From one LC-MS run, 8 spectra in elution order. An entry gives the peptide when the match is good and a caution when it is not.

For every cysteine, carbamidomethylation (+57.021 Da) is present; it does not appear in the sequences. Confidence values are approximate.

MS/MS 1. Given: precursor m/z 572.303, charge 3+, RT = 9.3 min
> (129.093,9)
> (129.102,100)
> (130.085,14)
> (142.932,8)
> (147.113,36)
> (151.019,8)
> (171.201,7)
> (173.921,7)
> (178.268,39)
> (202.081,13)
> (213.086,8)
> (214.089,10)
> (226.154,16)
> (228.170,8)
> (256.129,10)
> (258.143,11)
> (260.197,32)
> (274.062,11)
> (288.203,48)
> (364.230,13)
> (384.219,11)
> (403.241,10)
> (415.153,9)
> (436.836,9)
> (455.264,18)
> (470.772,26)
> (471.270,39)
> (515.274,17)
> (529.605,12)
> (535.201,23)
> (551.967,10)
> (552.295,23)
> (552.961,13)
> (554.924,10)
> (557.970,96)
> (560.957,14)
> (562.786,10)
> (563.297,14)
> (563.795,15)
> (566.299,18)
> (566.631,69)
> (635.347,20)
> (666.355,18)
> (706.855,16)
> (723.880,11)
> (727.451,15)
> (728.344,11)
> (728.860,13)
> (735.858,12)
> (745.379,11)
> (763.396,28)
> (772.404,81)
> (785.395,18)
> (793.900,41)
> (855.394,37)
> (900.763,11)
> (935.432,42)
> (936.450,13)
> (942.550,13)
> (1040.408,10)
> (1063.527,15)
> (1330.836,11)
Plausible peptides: {"KPSAPK[+43.0058]KGDSSAEELK": 0.80, "something unlisted": 0.20}
Fragment annotation: 147.113 (y1); 260.197 (y2); 763.396 (y7); 935.432 (y9); 1063.527 (y10); 666.355 (y12^2); 745.379 (y14^2); 793.900 (y15^2); 529.605 (y15^3); 226.154 (b2); 384.219 (b4); 563.795 (b11^2); 728.344 (b14^2); 129.102 (y1-H2O); 130.085 (y1-NH3); 785.395 (y15-NH3^2); 635.347 (b6-NH3); 566.299 (parent-H2O^3); 566.631 (parent-NH3^3); 256.129 (int. PSA)

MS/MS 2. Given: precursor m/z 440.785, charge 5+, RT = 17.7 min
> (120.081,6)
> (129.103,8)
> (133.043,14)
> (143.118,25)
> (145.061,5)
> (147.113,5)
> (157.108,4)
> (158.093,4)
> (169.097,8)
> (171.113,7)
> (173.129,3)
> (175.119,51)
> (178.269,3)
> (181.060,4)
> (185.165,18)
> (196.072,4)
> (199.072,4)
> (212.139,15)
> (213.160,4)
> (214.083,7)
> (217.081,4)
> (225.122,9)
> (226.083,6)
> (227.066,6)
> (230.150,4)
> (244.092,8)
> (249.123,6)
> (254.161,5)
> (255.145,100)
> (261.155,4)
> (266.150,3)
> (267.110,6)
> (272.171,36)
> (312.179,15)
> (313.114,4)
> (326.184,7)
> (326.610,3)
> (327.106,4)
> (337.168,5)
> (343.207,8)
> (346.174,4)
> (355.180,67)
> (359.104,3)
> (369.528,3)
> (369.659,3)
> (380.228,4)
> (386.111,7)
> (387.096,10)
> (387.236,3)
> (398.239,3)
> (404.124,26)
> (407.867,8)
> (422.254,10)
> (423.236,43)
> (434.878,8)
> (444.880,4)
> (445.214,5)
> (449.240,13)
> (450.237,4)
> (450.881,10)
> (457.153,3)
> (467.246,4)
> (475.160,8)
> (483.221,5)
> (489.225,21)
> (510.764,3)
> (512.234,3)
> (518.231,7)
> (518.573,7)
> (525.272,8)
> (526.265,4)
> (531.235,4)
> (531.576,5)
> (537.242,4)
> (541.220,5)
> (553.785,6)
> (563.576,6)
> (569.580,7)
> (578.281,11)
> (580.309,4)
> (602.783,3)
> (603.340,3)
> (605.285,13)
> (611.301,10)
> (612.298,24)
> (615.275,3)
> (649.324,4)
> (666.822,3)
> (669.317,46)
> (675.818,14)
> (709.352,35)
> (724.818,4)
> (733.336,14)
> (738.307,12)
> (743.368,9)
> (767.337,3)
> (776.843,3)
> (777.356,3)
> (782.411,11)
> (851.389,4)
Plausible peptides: {"QDCADGSDEDRVLCEHHR isolated at M+1": 0.99}
Fragment annotation: 175.119 (y1); 312.179 (y2); 449.240 (y3); 225.122 (y3^2); 578.281 (y4); 738.307 (y5); 369.659 (y5^2); 851.389 (y6); 553.785 (y8^2); 369.528 (y8^3); 611.301 (y9^2); 407.867 (y9^3); 675.818 (y10^2); 450.881 (y10^3); 733.336 (y11^2); 489.225 (y11^3); 776.843 (y12^2); 518.231 (y12^3); 537.242 (y13^3); 244.092 (b2); 404.124 (b3); 475.160 (b4); 157.108 (y1-H2O); 158.093 (y1-NH3); 602.783 (y9-NH3^2); 666.822 (y10-H2O^2); 724.818 (y11-NH3^2); 226.083 (b2-H2O); 227.066 (b2-NH3); 386.111 (b3-H2O); 387.096 (b3-NH3); 457.153 (b4-H2O); 133.043 (immonium C(cam))

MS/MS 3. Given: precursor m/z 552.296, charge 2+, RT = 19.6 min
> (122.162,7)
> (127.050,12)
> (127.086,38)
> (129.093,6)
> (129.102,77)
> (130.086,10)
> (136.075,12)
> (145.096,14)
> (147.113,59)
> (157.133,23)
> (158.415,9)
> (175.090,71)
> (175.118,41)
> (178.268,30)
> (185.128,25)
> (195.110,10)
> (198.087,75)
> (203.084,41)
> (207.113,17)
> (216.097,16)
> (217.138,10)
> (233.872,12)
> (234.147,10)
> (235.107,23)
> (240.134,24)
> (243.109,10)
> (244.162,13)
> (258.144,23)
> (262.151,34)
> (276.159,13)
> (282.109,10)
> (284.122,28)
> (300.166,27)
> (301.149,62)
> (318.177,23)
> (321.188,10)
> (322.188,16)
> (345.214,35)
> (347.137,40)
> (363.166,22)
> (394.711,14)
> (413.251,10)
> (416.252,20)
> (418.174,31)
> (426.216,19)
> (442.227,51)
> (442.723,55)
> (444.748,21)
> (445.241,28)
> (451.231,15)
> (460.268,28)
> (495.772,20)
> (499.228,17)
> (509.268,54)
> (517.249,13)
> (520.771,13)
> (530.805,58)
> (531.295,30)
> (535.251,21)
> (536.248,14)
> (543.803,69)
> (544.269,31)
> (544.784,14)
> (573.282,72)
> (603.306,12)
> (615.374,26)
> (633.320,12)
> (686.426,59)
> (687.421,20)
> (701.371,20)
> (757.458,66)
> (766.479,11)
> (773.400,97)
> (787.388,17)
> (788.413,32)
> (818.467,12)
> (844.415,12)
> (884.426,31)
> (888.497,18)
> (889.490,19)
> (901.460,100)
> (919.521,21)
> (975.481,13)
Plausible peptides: {"[+43.0058]-TAMAAAKAPTK": 0.90}
Fragment annotation: 147.113 (y1); 345.214 (y3); 416.252 (y4); 615.374 (y6); 686.426 (y7); 757.458 (y8); 888.497 (y9); 444.748 (y9^2); 216.097 (b2); 347.137 (b3); 418.174 (b4); 129.102 (y1-H2O); 130.086 (y1-NH3); 198.087 (b2-H2O)

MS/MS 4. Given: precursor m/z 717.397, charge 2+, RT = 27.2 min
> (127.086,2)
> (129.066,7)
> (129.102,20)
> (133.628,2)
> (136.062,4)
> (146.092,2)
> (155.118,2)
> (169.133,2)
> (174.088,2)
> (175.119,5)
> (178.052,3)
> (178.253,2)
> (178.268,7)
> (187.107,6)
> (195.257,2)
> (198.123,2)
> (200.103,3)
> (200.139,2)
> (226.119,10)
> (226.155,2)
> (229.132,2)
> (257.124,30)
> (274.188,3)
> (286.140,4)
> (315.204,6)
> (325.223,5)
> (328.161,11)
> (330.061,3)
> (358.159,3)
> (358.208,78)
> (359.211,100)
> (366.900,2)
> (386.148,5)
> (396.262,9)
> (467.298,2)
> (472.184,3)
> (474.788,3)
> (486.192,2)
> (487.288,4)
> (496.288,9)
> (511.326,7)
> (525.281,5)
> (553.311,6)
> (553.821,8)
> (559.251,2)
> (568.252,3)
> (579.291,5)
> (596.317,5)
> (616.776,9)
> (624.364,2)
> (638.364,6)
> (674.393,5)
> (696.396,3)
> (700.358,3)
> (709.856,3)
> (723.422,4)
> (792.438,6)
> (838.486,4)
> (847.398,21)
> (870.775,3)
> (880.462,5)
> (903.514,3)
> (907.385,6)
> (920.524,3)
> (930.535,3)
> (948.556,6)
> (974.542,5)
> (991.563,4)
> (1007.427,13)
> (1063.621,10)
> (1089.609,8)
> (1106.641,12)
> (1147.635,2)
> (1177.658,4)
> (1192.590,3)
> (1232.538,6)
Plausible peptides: {"GAQAPK[+43.0058]GAQAPVKAP": 0.90}
Fragment annotation: 187.107 (y2); 315.204 (y3); 511.326 (y5); 838.486 (y9); 1106.641 (y11); 553.821 (y11^2); 1177.658 (y12); 129.066 (b2); 257.124 (b3); 328.161 (b4); 596.317 (b6); 396.262 (y4-H2O); 1089.609 (y11-NH3); 579.291 (b6-NH3); 229.132 (a3)

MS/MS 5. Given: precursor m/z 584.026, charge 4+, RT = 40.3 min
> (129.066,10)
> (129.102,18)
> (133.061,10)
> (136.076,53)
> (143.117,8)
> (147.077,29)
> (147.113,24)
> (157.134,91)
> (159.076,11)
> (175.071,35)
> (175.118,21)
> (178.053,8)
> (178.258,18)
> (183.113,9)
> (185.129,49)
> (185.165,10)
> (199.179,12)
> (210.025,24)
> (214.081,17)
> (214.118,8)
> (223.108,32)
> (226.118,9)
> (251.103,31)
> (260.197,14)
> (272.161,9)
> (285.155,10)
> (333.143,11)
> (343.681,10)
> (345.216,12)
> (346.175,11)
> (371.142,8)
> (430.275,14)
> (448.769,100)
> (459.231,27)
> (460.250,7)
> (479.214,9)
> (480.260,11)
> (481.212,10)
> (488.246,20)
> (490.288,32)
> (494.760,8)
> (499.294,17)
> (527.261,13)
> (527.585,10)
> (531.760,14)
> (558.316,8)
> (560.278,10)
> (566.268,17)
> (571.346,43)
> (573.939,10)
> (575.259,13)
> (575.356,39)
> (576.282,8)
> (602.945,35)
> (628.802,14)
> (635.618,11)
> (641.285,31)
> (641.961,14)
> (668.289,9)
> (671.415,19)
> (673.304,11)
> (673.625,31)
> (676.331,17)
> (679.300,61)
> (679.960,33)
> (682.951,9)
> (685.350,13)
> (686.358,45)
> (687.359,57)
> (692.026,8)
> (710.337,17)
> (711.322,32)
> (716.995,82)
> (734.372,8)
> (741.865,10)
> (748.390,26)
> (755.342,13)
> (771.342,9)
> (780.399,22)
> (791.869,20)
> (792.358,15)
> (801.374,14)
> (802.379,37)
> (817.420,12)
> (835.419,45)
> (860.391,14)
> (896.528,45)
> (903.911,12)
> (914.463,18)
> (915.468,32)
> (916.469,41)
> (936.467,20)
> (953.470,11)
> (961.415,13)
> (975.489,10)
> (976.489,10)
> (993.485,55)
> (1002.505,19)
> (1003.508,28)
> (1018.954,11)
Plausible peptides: {"ALLNN[+0.9840]SHYYHMAHGKDFASR": 0.65, "ALLN[+0.9840]NSHYYHMAHGKDFASR": 0.35}
The doubt is over which residue is modified.
Fragment annotation, assuming the first: 175.118 (y1); 480.260 (y4); 780.399 (y7); 459.231 (y8^2); 494.760 (y9^2); 560.278 (y10^2); 628.802 (y11^2); 710.337 (y12^2); 791.869 (y13^2); 860.391 (y14^2); 573.939 (y14^3); 903.911 (y15^2); 602.945 (y15^3); 961.415 (y16^2); 641.285 (y16^3); 679.300 (y17^3); 716.995 (y18^3); 566.268 (y19^4); 185.129 (b2); 673.304 (b11^2); 157.134 (a2); 136.076 (immonium Y)

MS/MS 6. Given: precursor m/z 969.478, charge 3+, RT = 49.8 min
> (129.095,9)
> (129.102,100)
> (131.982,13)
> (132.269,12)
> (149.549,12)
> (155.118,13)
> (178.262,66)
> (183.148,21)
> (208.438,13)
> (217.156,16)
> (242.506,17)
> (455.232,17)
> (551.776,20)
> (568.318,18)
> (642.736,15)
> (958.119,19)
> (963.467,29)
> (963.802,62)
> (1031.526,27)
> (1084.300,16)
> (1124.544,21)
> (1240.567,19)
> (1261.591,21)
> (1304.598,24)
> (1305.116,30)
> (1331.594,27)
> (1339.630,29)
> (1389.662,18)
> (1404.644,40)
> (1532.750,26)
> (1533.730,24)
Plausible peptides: {"KVASSDASNIEASIKEEDNSYVINGHK isolated at M+1": 0.80, "KVASSDASN[+0.9840]IEASIKEEDNSYVINGHK": 0.10}
The 1 Da shift has two readings: isotope or deamidation.
Fragment annotation, assuming the first: 455.232 (y4); 568.318 (y5); 1031.526 (y9); 1404.644 (y12); 1532.750 (y13); 1339.630 (y25^2); 551.776 (b11^2); 129.102 (y1-H2O); 963.467 (parent-NH3^3); 963.802 (parent-NH3^3+i)

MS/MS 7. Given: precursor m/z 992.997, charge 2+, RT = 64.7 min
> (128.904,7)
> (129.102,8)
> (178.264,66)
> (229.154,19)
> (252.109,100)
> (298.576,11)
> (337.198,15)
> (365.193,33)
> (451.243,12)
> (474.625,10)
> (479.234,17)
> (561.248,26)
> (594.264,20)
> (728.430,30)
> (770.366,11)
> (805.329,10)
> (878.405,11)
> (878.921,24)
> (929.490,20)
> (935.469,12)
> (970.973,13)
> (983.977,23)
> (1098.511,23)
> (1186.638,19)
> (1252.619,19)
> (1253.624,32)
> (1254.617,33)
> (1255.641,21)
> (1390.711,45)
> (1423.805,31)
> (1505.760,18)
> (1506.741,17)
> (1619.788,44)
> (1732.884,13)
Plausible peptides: {"GGHINDGFLTEDERLTPL isolated at M+1": 0.90}
Fragment annotation: 229.154 (y2); 728.430 (y6); 1186.638 (y10); 1390.711 (y12); 1505.760 (y13); 1619.788 (y14); 1732.884 (y15); 935.469 (y16^2); 252.109 (b3); 365.193 (b4); 479.234 (b5); 594.264 (b6); 337.198 (a4); 451.243 (a5); 983.977 (parent-NH3^2)

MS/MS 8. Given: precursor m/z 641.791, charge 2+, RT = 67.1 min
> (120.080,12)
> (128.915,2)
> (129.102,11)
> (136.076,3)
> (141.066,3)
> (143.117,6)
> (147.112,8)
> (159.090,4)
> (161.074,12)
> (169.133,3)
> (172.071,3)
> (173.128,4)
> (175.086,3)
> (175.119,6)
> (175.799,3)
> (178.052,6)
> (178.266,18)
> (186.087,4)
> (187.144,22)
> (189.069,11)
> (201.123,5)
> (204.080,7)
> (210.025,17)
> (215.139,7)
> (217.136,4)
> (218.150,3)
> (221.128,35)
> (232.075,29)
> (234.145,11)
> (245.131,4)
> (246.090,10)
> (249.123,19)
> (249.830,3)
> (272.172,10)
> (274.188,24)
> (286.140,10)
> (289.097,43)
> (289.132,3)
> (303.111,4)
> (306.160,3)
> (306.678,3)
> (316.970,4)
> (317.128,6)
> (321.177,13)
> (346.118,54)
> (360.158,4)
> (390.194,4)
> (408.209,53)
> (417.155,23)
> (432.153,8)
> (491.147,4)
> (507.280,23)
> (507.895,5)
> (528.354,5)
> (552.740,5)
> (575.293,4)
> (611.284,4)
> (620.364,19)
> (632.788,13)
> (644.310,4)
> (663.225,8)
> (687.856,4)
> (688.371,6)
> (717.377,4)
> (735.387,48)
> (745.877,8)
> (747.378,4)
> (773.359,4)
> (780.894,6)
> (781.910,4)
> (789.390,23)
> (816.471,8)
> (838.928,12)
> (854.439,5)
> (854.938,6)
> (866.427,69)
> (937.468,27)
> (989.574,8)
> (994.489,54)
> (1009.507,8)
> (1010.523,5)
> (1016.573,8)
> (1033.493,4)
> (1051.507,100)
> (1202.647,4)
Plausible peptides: {"[+43.0058]-GMGGAMDLVSSSK": 0.90}
Fragment annotation: 147.112 (y1); 234.145 (y2); 321.177 (y3); 408.209 (y4); 507.280 (y5); 620.364 (y6); 735.387 (y7); 866.427 (y8); 937.468 (y9); 994.489 (y10); 1051.507 (y11); 232.075 (b2); 289.097 (b3); 346.118 (b4); 417.155 (b5); 663.225 (b7); 129.102 (y1-H2O); 390.194 (y4-H2O); 717.377 (y7-H2O); 1033.493 (y11-H2O); 204.080 (a2); 632.788 (parent-H2O^2); 161.074 (int. MG-CO); 186.087 (int. GGA); 189.069 (int. MG); 246.090 (int. MGG); 317.128 (int. MGGA); 360.158 (int. MDL)

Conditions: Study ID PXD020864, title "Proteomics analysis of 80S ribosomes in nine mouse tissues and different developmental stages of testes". The sample originates from Mus musculus. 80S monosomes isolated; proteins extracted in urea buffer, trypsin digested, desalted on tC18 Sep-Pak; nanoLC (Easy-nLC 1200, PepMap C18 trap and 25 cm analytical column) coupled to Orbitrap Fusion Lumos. Sample conditions: material: kidney; time: adult; extract: 80S ribosome (monosome) proteins. Peptides were produced with trypsin as the protease. Fragmentation was carried out by HCD, with Orbitrap Fusion Lumos as the instrument.